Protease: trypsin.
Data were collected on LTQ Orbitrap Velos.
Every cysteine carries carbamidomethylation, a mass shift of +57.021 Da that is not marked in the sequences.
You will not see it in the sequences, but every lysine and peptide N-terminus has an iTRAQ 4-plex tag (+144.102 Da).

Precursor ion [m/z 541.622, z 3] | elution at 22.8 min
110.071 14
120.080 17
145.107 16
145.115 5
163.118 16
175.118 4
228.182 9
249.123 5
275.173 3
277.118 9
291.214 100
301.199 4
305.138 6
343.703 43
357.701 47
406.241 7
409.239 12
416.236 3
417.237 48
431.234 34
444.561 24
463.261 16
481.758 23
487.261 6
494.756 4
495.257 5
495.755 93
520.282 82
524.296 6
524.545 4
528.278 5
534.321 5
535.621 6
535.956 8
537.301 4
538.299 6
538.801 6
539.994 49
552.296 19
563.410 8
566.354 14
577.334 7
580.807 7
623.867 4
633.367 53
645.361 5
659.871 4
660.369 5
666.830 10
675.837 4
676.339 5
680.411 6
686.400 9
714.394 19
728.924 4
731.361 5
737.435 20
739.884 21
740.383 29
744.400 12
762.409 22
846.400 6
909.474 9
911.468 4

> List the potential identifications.
CKHFELGGDK, probability 0.90

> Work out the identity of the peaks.
* 291.214 = y1
* 406.241 = y2
* 463.261 = y3
* 520.282 = y4
* 633.367 = y5
* 762.409 = y6
* 909.474 = y7
* 659.871 = y9++
* 305.138 = b1
* 577.334 = b2
* 714.394 = b3
* 357.701 = b3++
* 431.234 = b4++
* 495.755 = b5++
* 552.296 = b6++
* 580.807 = b7++
* 666.830 = b9++
* 744.400 = y6-H2O
* 686.400 = a3
* 535.621 = precursor-H2O+++
* 535.956 = precursor-NH3+++
* 249.123 = int FE-CO
* 277.118 = int FE
* 110.071 = immonium H
* 120.080 = immonium F
* 660.369 = y9++ isotope